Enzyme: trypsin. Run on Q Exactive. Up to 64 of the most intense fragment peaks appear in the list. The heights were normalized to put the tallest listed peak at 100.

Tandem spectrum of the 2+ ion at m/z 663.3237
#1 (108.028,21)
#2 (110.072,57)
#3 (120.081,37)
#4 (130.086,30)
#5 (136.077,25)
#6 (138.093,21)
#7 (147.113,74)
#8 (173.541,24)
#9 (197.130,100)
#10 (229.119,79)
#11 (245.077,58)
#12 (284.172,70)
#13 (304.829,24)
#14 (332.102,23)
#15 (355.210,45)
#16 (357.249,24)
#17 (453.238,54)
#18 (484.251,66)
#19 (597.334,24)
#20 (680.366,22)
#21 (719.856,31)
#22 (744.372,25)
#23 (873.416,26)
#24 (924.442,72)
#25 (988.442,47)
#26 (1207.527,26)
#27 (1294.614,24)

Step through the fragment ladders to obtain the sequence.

The precursor ion (m/z 663.3237, charge 2+) has a neutral mass of 1324.633 Da.

We read the y series from the C-terminus, starting from water plus a proton (19.018):
y1 147.113: +128.095 = K
y2 284.172: +137.059 = H
y3 355.210: +71.038 = A
y4 484.251: +129.041 = E
y5 597.334: +113.083 = L/I
y6 744.372: +147.038 = M(+15.99)
y7 873.416: +129.044 = E
y8 988.442: +115.026 = D
Beyond the last y ion, up to the whole peptide (MH+): 337.20 = unidentified residues

The steps fix [337.20 Da]DEM[Oxidation]LEAHK, where a mass stands for residues that they leave open. L is written for L/I.

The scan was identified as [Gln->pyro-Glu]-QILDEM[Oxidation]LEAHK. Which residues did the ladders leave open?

Gap 337.20 -> [Gln->pyro-Glu]-QIL (337.200)
Calculated mass 1324.633 Da; observed 1324.633 Da.

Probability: 0.99
Peak labels: 147.113 y(1) +K, 284.172 y(2) +H, 355.210 y(3) +A, 484.251 y(4) +E, 597.334 y(5) +L, 744.372 y(6) +M[Oxidation], 873.416 y(7) +E, 988.442 y(8) +D, 453.238 b(4), 130.086 y(1)-17, 924.442 y(8)-64, 197.130 a(2), 229.119 LD internal, 245.077 DE internal, 110.072 imm(H)